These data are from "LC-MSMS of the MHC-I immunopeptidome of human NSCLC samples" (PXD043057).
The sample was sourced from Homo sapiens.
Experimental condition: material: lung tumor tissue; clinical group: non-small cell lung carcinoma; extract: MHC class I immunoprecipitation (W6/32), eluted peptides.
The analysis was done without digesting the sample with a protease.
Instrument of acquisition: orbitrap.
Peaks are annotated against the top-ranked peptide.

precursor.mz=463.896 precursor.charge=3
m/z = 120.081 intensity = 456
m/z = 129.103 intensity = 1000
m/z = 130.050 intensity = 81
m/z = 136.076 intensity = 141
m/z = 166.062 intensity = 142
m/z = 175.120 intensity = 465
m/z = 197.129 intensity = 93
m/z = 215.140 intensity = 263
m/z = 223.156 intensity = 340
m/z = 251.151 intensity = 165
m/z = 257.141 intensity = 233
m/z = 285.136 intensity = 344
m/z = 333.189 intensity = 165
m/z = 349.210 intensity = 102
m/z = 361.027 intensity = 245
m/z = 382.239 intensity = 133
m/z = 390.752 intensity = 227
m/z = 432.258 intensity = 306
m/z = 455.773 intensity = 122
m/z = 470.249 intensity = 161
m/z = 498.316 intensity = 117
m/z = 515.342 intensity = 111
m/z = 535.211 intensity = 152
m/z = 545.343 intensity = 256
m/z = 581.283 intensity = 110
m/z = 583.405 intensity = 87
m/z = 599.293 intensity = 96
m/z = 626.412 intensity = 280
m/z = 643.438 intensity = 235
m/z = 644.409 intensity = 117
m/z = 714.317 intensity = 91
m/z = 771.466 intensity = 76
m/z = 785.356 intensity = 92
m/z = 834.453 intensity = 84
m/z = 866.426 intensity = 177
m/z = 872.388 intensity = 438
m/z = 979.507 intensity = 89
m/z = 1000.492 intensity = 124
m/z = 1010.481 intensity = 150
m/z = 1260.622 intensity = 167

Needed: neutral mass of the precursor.
1388.666 Da = 3 × (m/z − 1.00728).

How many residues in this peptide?
The peptide is 12 residues long.

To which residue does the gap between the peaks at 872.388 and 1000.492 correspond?
Gap of 128.104 observed, consistent with residue mass 128.095 for lysine (K).

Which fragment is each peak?
175.120 is y(1), 333.189 is y(3), 470.249 is y(4), 599.293 is y(5), 714.317 is y(6), 785.356 is y(7), 872.388 is y(8), 1000.492 is y(9), 581.283 is y(5)-H2O, 215.140 is a(2), 120.081 is immonium F

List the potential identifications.
EIFKSADEHTGR
Certainty: 99%
Also possible: none close

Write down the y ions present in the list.
y1, y3, y4, y5, y6, y7, y8 and y9.

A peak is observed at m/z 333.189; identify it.
The identity of the m/z 333.189 peak is y(3): the last 3 residues (TGR), charge 1+.

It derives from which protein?
Protein adenylyltransferase SelO, mitochondrial (SELENOO, Q9BVL4), residues 258 to 269.